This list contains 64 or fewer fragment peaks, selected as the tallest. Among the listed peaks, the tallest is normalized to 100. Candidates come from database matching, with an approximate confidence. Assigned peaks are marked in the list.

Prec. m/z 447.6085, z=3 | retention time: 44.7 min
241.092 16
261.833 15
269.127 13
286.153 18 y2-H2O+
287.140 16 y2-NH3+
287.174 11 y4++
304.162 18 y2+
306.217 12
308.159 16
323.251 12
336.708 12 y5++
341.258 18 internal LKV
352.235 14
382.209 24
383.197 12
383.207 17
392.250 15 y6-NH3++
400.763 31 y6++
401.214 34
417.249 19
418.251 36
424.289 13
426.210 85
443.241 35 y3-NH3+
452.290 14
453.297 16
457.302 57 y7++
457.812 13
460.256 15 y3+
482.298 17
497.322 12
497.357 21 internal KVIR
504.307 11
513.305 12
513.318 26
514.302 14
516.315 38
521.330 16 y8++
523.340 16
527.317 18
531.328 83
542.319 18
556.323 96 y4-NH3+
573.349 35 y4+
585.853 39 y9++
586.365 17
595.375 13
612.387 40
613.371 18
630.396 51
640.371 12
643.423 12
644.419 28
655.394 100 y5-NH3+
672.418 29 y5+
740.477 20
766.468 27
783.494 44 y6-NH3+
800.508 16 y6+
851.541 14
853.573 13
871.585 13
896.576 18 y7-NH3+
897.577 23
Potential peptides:
* GLEQLKVIRER (confidence 99%)
Elemental formula: C58H105N19O17 | Matched intensity: 41% | Bond coverage: 8 of 10 | Order taken from the database: G1-L2, E10-R11

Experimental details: Proteins were subjected to digestion with trypsin.